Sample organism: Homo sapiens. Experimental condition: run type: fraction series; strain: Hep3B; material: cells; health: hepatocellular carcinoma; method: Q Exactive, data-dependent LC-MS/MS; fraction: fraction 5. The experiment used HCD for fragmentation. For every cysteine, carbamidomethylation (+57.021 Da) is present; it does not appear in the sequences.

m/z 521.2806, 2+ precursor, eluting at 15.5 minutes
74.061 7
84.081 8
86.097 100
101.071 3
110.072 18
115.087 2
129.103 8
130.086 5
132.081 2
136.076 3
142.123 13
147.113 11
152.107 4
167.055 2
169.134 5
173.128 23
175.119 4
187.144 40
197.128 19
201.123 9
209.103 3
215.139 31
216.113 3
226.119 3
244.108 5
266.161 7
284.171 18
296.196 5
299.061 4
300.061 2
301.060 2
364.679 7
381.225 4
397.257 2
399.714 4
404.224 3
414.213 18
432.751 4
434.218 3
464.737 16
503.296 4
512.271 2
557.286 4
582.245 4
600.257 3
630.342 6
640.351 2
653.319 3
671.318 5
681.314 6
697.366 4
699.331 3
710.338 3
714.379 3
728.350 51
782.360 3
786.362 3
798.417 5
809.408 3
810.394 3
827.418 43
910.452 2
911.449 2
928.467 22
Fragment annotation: 74.061 imm(T), 84.081 imm(K-NH3), 86.097 imm(L/I), 110.072 imm(H), 129.103 y1-H2O, 130.086 y1-NH3, 147.113 y1, 173.128 int. TV-CO, 187.144 a2, 197.128 b2-H2O, 201.123 int. TV, 215.139 b2, 266.161 y2-H2O, 284.171 y2, 296.196 b3-H2O, 364.679 y6(2+), 397.257 y3, 414.213 y7(2+), 464.737 y8(2+), 512.271 parent-H2O(2+), 557.286 y4, 728.350 y6, 810.394 y7-NH3, 827.418 y7, 910.452 y8-H2O, 928.467 y8
Best candidate: ITVGNCLHK
Match probability: 99%
PTMs: only the fixed ones | Elemental formula: C44H76N14O13S | Calculated mass: 1040.5437 Da | Precursor mass error: +2.8 ppm | Matched intensity: 77% | Protein: Transmembrane protein 11, mitochondrial (TMEM11, P17152) | Observed mass: 1040.547 Da